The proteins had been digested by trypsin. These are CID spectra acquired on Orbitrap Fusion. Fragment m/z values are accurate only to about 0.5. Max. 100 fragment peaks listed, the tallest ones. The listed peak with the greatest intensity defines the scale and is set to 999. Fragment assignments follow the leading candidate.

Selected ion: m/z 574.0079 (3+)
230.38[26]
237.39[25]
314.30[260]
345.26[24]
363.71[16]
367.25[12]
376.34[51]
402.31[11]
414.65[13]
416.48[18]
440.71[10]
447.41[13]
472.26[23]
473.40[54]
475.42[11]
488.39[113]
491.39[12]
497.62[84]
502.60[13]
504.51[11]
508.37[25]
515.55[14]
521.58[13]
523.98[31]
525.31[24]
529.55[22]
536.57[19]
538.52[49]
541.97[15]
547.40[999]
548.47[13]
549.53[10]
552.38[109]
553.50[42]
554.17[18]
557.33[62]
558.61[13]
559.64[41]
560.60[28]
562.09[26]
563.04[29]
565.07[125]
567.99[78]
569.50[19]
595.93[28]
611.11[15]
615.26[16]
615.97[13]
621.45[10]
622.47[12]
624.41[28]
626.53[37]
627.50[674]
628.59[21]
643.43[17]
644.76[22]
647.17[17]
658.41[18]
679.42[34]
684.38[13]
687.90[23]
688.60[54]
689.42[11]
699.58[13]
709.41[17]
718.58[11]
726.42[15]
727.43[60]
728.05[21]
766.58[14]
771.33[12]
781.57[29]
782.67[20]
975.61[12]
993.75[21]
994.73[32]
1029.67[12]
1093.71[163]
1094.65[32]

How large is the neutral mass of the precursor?
1719.002 Da. Working: subtract the proton mass 1.00728 from the m/z, then multiply by 3.

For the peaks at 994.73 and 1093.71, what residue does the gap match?
Subtraction gives 98.98, which matches the residue mass of valine (V) (99.07).

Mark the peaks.
b9^2+ = 547.40, y4 = 627.50, y4^2+ = 314.30, b9 = 1093.71, y8^2+ = 497.62, b5 = 727.43, y2 = 473.40, y1 = 376.34, b9-H2O^2+ = 538.52, b4 = 626.53, b8 = 994.73, b10^2+ = 595.93, b11^2+ = 624.41, y2^2+ = 237.39, y8 = 993.75, y4 13C = 628.59

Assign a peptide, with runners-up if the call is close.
{"(tmt)-ANNPTPGLVPGPK(tmt)": "almost certain, 99%"}

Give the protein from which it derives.
Ecto-ADP-ribosyltransferase 3 (Art3, Q8R2G4), residues 327 to 339.

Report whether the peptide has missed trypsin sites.
No missed sites.

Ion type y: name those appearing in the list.
y1, y2, y4 and y8.